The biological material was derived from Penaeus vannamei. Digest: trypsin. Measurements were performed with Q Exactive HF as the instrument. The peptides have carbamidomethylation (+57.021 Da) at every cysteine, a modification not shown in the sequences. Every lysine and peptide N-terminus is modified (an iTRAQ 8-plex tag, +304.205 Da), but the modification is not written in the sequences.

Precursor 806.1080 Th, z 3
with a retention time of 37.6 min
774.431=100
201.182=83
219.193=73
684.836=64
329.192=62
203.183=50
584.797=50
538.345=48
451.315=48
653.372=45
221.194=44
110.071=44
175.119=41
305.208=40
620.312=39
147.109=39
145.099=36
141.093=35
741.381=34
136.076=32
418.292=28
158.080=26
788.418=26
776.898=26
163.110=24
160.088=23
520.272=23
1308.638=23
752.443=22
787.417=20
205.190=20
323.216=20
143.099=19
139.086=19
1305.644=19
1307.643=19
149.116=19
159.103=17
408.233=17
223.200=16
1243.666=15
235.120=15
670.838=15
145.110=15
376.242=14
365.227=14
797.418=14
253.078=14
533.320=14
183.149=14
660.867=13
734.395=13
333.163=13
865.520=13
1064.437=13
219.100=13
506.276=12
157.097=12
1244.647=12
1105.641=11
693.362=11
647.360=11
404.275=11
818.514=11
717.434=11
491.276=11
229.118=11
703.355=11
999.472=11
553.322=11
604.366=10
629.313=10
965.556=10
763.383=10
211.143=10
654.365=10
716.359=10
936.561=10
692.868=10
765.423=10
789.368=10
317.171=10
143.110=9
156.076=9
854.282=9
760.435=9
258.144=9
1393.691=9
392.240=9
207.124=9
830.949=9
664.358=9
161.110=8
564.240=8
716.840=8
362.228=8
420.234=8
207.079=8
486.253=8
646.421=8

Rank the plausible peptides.
IDNSAPHEAELALVNSK
Est. probability: 0.99

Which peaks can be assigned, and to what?
451.315 = y1; 538.345 = y2; 418.292 = b1; 533.320 = b2; 647.360 = b3; 734.395 = b4; 520.272 = b7++; 584.797 = b8++; 620.312 = b9++; 684.836 = b10++; 741.381 = b11++; 776.898 = b12++; 787.417 = b5-H2O; 788.418 = b5-NH3; 564.240 = int(PHEAE); 110.071 = imm(H); 305.208 = tag ion